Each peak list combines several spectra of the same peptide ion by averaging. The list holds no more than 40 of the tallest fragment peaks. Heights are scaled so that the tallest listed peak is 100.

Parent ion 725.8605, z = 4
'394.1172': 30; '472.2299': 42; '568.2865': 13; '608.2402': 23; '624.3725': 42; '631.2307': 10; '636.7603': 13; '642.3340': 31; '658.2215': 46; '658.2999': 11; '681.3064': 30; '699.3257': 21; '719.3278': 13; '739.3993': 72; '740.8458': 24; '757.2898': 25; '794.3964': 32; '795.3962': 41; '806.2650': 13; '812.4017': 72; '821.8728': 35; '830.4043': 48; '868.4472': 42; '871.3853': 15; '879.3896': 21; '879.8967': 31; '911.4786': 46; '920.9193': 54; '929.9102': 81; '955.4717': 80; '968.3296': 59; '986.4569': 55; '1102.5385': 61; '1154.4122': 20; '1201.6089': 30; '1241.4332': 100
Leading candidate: ITEQLGSTVITDYDYVFSEN(deam)GLVAHK
Probability: 0.99
PTMs: deamidation on N20 | Formula: C130H198N30O45 | Intensity explained: 64% | Backbone bonds with an ion: 13 of 25 | Residues the ladder does not order: I1-Q4, L5-G6, S7-T8, Y13-Y15, G21-K26
Annotated peaks:
| m/z | ion |
|---|---|
| 394.1172 | internal DYD |
| 472.2299 | b4 |
| 568.2865 | b5-17 |
| 624.3725 | y6 |
| 642.3340 | b6 |
| 739.3993 | y7 |
| 812.4017 | b8-18 |
| 821.8728 | y14^2+ |
| 830.4043 | b8 |
| 868.4472 | y8 |
| 879.3896 | y15^2+ |
| 879.8967 | y15^2+ isotope |
| 911.4786 | b9-18 |
| 920.9193 | y16-18^2+ |
| 929.9102 | y16^2+ |
| 955.4717 | y9 |
| 986.4569 | y17^2+ |
| 1102.5385 | y10 |
| 1201.6089 | y11 |

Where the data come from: Species sampled: Zea mays. Fragmentation technique: CID.